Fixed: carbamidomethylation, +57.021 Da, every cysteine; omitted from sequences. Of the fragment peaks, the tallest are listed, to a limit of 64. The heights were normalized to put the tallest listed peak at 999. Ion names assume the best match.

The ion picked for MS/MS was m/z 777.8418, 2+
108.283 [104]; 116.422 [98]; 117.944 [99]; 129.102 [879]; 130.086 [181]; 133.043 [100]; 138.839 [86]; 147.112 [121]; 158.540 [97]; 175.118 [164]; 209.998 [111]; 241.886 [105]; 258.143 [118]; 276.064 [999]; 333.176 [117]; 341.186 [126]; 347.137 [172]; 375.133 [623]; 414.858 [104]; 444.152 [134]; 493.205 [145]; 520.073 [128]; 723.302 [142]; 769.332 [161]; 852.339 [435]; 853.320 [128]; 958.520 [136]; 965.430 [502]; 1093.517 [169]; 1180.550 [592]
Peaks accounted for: 276.064 b2 | 129.102 y1-H2O | 375.133 b3 | 1180.550 y10 | 965.430 y8 | 852.339 y7 | 130.086 y1-NH3 | 347.137 a3 | 1093.517 y9 | 769.332 parent-NH3++ | 493.205 y4 | 723.302 y6 | 444.152 b4-H2O | 147.112 y1 | 258.143 y2-H2O | 333.176 y3 | 133.043 a1
Top candidate: CDVSKLEETCGEK, probability 0.99
Mods: only the fixed ones
Formula: C61H103N17O26S2
Theoretical neutral mass: 1553.6702 Da
Explained intensity: 79%
Cleavages seen: 9 of 12
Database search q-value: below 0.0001
Protein: Thioredoxin domain-containing protein (PHATRDRAFT_47306, B7G3X6)
Residues: 126-138
Stretches of unproven order: C1-D2, E8-T9, G11-E12

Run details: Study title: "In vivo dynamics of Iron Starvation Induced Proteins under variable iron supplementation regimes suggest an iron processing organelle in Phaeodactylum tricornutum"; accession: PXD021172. organism=Phaeodactylum tricornutum. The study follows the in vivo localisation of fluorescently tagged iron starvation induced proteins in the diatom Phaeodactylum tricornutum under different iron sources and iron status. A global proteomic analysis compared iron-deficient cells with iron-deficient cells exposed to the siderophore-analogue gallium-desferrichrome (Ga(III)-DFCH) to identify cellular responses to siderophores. Sample details: material: cells. Enzymatic digestion was performed using trypsin. Data were collected on Q Exactive Plus.